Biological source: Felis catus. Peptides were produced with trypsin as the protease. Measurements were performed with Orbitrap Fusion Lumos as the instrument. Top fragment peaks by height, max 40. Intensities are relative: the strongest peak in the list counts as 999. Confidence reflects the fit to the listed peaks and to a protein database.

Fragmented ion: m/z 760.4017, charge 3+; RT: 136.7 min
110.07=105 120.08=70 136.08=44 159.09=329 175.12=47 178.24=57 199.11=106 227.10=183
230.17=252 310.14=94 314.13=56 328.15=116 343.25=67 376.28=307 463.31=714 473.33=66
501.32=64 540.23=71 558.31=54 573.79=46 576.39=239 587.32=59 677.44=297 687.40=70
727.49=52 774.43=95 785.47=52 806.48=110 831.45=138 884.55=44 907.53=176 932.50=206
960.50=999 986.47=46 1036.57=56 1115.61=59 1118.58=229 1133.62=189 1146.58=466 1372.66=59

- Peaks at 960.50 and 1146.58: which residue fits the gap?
  Taking the difference yields 186.08, in agreement with tryptophan (W), residue mass 186.08.

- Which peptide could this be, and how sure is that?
  [TMT6plex]-LGTWSGEWPETETISK[TMT6plex] - confident, 99%

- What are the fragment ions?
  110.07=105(unassigned) 120.08=70(unassigned) 136.08=44(unassigned) 159.09=329(imm W) 175.12=47(unassigned) 178.24=57(unassigned) 199.11=106(internal-PE-CO) 227.10=183(internal-PE)
230.17=252(intact tag) 310.14=94(internal-PET-H2O) 314.13=56(unassigned) 328.15=116(internal-PET) 343.25=67(b1) 376.28=307(y1) 463.31=714(y2) 473.33=66(a3)
501.32=64(b3) 540.23=71(unassigned) 558.31=54(y8-H2O(2+)) 573.79=46(unassigned) 576.39=239(y3) 587.32=59(unassigned) 677.44=297(y4) 687.40=70(b4)
727.49=52(unassigned) 774.43=95(b5) 785.47=52(unassigned) 806.48=110(y5) 831.45=138(b6) 884.55=44(unassigned) 907.53=176(y6) 932.50=206(a7)
960.50=999(b7) 986.47=46(unassigned) 1036.57=56(y7) 1115.61=59(y8-H2O) 1118.58=229(a8) 1133.62=189(y8) 1146.58=466(b8) 1372.66=59(unassigned)

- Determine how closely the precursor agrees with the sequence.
  Calc. m/z 760.4035, error -2.4 ppm.

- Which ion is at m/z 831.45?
  m/z 831.45 is assigned as b6, that is, the first 6 residues (LGTWSG), charge 1+.

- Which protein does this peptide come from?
  IgG receptor FcRn large subunit p51 (FCGRT, A0ABI7ZP68), residues 192 to 207 (shared; other genes: 1).

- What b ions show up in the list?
  b1, b3, b4, b5, b6, b7 and b8.